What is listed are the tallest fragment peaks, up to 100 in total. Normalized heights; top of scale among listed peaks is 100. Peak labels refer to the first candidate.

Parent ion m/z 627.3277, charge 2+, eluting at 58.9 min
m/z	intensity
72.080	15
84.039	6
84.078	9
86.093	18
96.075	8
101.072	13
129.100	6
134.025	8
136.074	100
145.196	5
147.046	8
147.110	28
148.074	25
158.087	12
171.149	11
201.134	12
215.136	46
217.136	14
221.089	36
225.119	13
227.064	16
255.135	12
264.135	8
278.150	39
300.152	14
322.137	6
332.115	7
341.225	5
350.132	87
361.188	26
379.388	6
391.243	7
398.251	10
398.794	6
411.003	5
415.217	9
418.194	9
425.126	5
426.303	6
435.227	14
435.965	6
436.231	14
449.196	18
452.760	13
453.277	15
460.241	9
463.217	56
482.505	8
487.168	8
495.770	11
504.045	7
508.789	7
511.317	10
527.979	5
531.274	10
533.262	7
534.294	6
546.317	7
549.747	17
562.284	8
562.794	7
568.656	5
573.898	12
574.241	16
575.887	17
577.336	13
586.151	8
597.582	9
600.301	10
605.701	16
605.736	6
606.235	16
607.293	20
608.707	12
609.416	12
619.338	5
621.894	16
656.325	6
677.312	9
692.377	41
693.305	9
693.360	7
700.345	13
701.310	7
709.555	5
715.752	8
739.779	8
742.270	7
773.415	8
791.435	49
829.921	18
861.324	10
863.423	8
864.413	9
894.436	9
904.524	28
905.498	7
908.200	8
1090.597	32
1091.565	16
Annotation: 278.15 is y2 +MK, 391.24 is y3 +I, 577.34 is y5 +SV, 692.38 is y6 +D, 791.44 is y7 +V, 904.52 is y8 +I, 452.76 is y8^2+, 1090.60 is y10 +GE, 221.09 is b2 +YG, 350.13 is b3 +E, 463.22 is b4 +I, 562.28 is b5 +V, 677.31 is b6 +D, 863.42 is b8 +SV, 129.10 is y1-H2O, 773.42 is y7-H2O, 322.14 is a3, 534.29 is a5, 300.15 is GEI internal, 415.22 is IVDS internal, 72.08 is imm V, 136.07 is imm Y
Suggested sequence: YGEIVDSVIMK
Reliability: 99%
PTMs: none | Error: +2.8 ppm | Matched intensity: 40% | Bonds covered: 8 of 10 | Neutral mass: 1252.641 Da | Stretches of unproven order: S7-V8, M10-K11

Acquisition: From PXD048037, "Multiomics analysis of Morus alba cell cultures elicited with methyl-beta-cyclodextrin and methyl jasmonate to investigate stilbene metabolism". The sample was taken from Morus alba. Recorded for this sample: material: suspension culture cells; extract: total protein, phenol extraction, tryptic digest; treatment: control (unelicited); time: 24 h. Digested with trypsin. For these measurements the instrument was 6550 iFunnel Q-TOF LC/MS and fragmentation was done by CID.